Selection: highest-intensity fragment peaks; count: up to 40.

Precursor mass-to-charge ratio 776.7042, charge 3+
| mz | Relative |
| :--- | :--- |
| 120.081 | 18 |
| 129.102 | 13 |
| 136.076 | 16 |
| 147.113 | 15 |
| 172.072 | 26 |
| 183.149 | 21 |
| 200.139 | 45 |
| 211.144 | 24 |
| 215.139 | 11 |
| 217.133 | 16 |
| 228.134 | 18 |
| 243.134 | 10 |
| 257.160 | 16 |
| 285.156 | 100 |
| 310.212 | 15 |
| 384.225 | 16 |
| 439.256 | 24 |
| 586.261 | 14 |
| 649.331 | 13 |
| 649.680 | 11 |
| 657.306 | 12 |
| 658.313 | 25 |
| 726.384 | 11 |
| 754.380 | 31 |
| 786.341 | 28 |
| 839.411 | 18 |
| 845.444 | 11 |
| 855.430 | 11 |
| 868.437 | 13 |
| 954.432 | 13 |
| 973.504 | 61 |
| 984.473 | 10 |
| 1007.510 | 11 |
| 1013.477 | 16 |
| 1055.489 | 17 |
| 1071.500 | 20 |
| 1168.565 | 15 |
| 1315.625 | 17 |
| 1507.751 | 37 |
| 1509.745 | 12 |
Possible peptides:
* NLPGGM(ox)QVAEPFSEEAM(ox)LFTK	90%
Formula: C102H158N24O34S2; Share of listed intensity explained: 29%; Neutral mass: 2327.091 Da; Order not shown by the fragments: N1-L2, P3-M6, Q7-E10, P11-F12, A16-T20
Matched peaks: y1 (147.113), y6 (726.384), y7 (855.430), y8 (984.473), y9 (1071.500), y11 (1315.625), y11++ (658.313), b2 (228.134), b6 (586.261), b10 (1013.477), y1-H2O (129.102), y9-CH4SO (1007.510), a2 (200.139), immonium F (120.081)
Probably mixed in: NGLVPIVEPEILTDGNHDLQR, 3+, precursor 777.08. Ions: b2 (172.072), b3 (285.156), b4 (384.225), y7 (839.411), y8 (954.432), y9 (1055.489), y10 (1168.565), y13 (1507.751)

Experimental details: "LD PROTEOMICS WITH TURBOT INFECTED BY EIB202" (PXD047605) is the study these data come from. The sample was sourced from Scophthalmus maximus. Recorded for this sample: material: liver lipid droplets; time: 48 hours post-injection; treatment: PBS injection (control). enzyme=trypsin. Acquisition details: instrument Q Exactive HF, fragmentation HCD.